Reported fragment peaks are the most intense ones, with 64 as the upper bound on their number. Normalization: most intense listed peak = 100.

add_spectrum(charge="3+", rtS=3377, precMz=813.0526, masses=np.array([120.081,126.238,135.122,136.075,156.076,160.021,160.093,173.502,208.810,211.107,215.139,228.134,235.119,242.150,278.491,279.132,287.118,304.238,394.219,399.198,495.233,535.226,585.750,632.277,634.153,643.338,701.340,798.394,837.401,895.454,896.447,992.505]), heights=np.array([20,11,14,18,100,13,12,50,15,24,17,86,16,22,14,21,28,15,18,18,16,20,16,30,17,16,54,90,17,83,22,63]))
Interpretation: VQTQQYYPHGENPPPPGFIMH
Certainty: good
Mods: none
Share of listed intensity explained: 65%
Bonds covered: 7 of 20
Taxon: Homo sapiens
Observed mass: 2436.136 Da
Order taken from the database: V1-Q2, T3-N12, P16-I19
Explained peaks: imm F at 120.081; imm Y at 136.075; y1+ at 156.076; b2-NH3+ at 211.107; b2+ at 228.134; int. PH at 235.119; y2+ at 287.118; int. PHGEN at 535.226; int. PHGENP at 632.277; y6+ at 701.340; y7+ at 798.394; y8+ at 895.454; y9+ at 992.505

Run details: The sample was sourced from Homo sapiens. The sample: strain: HCA2-hTert; material: primary fibroblasts; genotype: ATG5 knockout; treatment: heavy SILAC labeling (13C6 Arg, 13C6 Lys); time: 4 days of labeling; medium: SILAC MEM with 15% dialyzed FBS; setting: confluent quiescent culture. The fragmentation method was HCD.